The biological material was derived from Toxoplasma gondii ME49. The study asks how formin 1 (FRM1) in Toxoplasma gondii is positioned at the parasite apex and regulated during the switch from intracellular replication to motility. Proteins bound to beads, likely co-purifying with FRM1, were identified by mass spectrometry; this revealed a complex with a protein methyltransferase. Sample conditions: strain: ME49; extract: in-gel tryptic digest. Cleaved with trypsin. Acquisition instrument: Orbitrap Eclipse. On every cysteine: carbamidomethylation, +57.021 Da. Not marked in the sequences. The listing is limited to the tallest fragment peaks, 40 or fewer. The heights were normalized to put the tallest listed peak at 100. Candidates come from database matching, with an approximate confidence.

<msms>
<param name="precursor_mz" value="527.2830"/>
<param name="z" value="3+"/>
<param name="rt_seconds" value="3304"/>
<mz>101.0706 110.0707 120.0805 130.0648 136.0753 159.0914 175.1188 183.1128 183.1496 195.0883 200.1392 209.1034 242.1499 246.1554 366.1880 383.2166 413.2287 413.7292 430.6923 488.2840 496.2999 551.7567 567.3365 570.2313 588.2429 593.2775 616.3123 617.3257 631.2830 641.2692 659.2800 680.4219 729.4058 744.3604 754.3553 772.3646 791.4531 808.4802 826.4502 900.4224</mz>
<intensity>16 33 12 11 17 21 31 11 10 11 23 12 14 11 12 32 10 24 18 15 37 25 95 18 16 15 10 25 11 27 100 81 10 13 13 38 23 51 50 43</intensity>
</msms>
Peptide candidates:
1. HGYETALQLAIHAR, probability 99%
PTMs: none | Chemical formula: C70H110N22O20 | Monoisotopic mass: 1578.8267 Da | Error: +0.3 ppm | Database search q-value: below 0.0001 | From protein: AP2 domain transcription factor AP2X-7 (AP2X7, S8GDK2) | Position in protein: 1369-1382 | Taxon: Toxoplasma gondii
Peak labels: 175.1188 [y_1]; 246.1554 [y_2]; 383.2166 [y_3]; 496.2999 [y_4]; 567.3365 [y_5]; 680.4219 [y_6]; 808.4802 [y_7]; 195.0883 [b_2]; 588.2429 [b_5]; 659.2800 [b_6]; 772.3646 [b_7]; 900.4224 [b_8]; 366.1880 [y_3-NH3]; 791.4531 [y_7-NH3]; 570.2313 [b_5-H2O]; 641.2692 [b_6-H2O]; 754.3553 [b_7-H2O]; 631.2830 [a_6]; 209.1034 [int HA]; 242.1499 [int LQ]; 101.0706 [imm Q]; 110.0707 [imm H]; 136.0753 [imm Y]